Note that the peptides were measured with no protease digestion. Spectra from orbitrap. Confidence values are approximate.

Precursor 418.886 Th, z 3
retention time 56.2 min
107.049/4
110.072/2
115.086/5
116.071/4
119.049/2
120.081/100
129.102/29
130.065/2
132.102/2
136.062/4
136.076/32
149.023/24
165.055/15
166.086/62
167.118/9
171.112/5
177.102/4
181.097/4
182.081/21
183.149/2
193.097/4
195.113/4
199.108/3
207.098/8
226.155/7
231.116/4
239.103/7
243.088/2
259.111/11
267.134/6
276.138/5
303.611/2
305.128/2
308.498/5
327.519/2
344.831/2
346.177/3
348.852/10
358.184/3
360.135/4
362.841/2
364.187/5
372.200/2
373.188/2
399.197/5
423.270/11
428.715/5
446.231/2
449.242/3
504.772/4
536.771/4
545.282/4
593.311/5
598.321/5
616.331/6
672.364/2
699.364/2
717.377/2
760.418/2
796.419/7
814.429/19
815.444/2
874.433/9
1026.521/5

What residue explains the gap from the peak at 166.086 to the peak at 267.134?
The separation is 101.048, consistent with threonine (T) at residue mass 101.048.

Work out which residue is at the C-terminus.
Phenylalanine [F].

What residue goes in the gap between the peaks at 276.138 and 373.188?
The separation is 97.050, consistent with proline (P) at residue mass 97.053.

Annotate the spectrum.
166.09,y1
267.13,y2
364.19,y3
276.14,b2
373.19,b3
760.42,b6
446.23,b7++
545.28,b9++
346.18,y3-H2O
259.11,b2-NH3
372.20,b6-NH3++
874.43,b7-NH3
536.77,b9-NH3++
171.11,internal PT-CO
181.10,internal PT-H2O
199.11,internal PT
226.16,internal PK
616.33,internal PKMKM
120.08,imm(F)

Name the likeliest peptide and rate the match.
KM[Oxidation]PKMKMPTF
Confidence: 99%